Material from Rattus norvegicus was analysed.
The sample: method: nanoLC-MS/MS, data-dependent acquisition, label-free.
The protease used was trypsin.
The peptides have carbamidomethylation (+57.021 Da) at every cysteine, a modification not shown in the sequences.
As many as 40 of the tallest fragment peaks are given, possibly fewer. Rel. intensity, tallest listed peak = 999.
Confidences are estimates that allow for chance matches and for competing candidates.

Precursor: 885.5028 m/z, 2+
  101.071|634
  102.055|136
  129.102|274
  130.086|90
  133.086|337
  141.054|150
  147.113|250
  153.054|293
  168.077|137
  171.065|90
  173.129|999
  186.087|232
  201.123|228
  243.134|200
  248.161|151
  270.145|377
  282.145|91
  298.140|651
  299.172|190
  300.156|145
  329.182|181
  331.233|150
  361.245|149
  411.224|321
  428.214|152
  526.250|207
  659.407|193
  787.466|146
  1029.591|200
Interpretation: TVQGLEIELQSQLALK 90%
Chemical formula: C78H136N20O26; Calculated monoisotopic mass: 1768.9935 Da; Cleavages seen: 7 of 15; Protein's organism: Rattus norvegicus; Observed mass: 1768.991 Da; Residues whose order the peaks leave open: T1-V2, G4-I7, E8-L9, S11-L13, A14-L15
Assignments: {"y1+": 147.113, "y3+": 331.233, "y6+": 659.407, "y7+": 787.466, "y9+": 1029.591, "b2+": 201.123, "b3+": 329.182, "y1-H2O+": 129.102, "y1-NH3+": 130.086, "a2+": 173.129, "int. GLE-H2O": 282.145, "int. QGL": 299.172, "int. GLE": 300.156, "int. QGLE": 428.214, "imm(Q)": 101.071, "imm(E)": 102.055}